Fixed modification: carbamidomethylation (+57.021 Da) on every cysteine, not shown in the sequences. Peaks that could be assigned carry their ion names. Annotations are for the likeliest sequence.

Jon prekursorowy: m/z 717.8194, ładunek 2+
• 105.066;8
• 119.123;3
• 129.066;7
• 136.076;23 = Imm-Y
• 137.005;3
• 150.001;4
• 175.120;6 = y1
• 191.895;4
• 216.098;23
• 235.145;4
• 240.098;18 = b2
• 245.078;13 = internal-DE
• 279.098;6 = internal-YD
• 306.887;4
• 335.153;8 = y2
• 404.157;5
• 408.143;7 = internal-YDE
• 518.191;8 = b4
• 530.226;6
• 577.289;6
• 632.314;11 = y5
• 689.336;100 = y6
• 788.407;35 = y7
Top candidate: [-17.0265]-QQYDEVGPSICR (prob. 0.99)
Modified residues: cyclisation to pyroglutamate on the N-terminus | Molecular formula: C60H91N17O22S | Share of listed intensity explained: 75% | Cleavages seen: 7 of 11 | Source protein: Actinrelated protein 3, putative (ACA1_396540, L8HDK5) | Residues: 407-418 | Species: Acanthamoeba castellanii | Neutral mass: 1433.624 Da

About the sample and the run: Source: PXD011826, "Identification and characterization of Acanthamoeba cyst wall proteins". Sample: Acanthamoeba castellanii str. Neff. Proteomic identification of cyst wall proteins of Acanthamoeba castellanii from purified mature cyst walls. Biological replicates were digested in solution or in gel with trypsin or chymotrypsin and analysed by LC-MS/MS to identify lectin families. Experimental condition: strain: Neff; material: purified mature cyst walls. Digestion protease: trypsin.